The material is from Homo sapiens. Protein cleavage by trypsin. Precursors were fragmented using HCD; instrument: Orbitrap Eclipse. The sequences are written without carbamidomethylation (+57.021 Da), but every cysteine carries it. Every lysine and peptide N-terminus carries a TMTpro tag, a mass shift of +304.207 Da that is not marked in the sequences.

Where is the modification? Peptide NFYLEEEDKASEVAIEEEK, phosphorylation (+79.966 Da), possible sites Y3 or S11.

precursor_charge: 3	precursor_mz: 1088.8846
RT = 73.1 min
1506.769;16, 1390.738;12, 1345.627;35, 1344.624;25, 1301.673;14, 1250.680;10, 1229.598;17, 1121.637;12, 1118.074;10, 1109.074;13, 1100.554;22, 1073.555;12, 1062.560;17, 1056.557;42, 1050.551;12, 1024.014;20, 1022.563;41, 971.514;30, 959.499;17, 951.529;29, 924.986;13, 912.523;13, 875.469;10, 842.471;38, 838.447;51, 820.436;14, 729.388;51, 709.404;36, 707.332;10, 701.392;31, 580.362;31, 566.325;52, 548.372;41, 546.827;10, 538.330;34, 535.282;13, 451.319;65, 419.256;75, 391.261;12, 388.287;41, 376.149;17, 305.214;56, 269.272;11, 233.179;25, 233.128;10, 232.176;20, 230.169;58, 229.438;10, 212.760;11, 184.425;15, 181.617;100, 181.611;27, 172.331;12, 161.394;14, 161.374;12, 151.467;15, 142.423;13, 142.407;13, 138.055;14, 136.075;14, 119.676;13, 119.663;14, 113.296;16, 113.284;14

S11 is the modified position, so the peptide reads NFYLEEEDKAS(ph)EVAIEEEK. The modification must be on S11, not on Y3, to fit b3 at 729.388, b4 at 842.471 and b5 at 971.514.

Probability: 99%
Matched peaks: 136.08 immonium Y; 305.21 cleaved tag; 391.26 a1; 419.26 b1; 451.32 y1; 538.33 a2; 566.33 b2; 580.36 y2; 701.39 a3; 709.40 y3; 729.39 b3; 820.44 y4-H2O; 838.45 y4; 842.47 b4; 951.53 y5; 971.51 b5; 1022.56 y6; 1100.55 b6; 1121.64 y7; 1229.60 b7; 1250.68 y8; 1344.62 b8; 1345.63 b8 13C; 1390.74 y10-H3PO4